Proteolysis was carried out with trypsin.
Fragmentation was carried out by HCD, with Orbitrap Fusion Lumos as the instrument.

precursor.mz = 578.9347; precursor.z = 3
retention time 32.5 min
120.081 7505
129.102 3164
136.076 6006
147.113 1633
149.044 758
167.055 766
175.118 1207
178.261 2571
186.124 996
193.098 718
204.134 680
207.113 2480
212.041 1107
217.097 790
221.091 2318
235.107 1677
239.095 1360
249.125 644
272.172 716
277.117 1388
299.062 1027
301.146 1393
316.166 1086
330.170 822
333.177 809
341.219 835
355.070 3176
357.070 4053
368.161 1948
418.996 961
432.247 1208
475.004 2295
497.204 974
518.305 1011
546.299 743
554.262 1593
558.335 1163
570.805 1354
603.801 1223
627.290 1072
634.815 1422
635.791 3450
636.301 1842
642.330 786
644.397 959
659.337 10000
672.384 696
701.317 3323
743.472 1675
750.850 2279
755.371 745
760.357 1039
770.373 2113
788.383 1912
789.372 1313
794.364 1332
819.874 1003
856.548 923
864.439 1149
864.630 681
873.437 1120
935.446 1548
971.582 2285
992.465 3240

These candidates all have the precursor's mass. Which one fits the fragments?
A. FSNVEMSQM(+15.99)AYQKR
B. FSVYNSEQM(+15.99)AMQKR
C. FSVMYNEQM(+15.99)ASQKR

Chosen: C (FSVMYNEQM(+15.99)ASQKR).

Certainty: 0.99
Fragment matches: 175.12 y1, 518.31 y4, 864.44 y7, 554.26 y9(2+), 635.79 y10(2+), 701.32 y11(2+), 750.85 y12(2+), 794.36 y13(2+), 235.11 b2, 217.10 b2-H2O, 316.17 b3-H2O, 207.11 a2, 120.08 imm. F, 136.08 imm. Y
Looks chimeric with: YGFEPTQEGK (2+), giving 147.11 y1, 204.13 y2, 221.09 b2, 333.18 y3, 368.16 b3, 497.20 b4, 659.34 y6, 935.45 y8, 992.47 y9